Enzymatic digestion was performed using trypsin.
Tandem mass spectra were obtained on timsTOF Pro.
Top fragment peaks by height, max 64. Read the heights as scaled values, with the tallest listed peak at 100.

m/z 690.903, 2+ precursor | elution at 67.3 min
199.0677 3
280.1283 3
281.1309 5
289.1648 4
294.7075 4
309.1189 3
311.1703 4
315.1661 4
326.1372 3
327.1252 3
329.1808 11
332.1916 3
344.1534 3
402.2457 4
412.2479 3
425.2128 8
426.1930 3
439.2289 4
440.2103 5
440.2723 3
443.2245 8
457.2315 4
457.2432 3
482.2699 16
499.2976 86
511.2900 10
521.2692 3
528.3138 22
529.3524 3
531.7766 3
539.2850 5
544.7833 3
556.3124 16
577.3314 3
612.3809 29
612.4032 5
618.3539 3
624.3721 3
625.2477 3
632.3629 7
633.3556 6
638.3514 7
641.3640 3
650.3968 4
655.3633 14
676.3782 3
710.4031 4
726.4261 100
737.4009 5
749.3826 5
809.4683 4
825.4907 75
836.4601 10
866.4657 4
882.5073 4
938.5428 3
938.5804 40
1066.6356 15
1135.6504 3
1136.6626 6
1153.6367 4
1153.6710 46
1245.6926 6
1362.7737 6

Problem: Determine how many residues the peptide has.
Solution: Peptide length = 12 residues.

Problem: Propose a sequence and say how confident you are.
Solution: VQSQLVNLPINR [99%]

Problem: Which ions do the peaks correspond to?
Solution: y2 289.16, int(SQL-H2O) 311.17, b3 315.17, int(SQL) 329.18, int(QSQ) 344.15, y3 402.25, b4-H2O 425.21, b4-NH3 426.19, b4 443.22, int(QSQL) 457.24, y4-NH3 482.27, y4 499.30, a5 528.31, b5-NH3 539.29, b5 556.31, y10^2+ 577.33, y5 612.38, y11-H2O^2+ 632.36, b6-NH3 638.35, y11^2+ 641.36, y6 726.43, y7 825.49, b8 882.51, y8 938.58, y9 1066.64, y10-H2O 1135.65, y10 1153.67

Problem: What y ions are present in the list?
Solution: y2, y3, y4, y5, y6, y7, y8, y9, y10 and y11.

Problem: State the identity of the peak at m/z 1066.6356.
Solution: Peak m/z 1066.6356 -> y9: the last 9 residues (QLVNLPINR), charge 1+.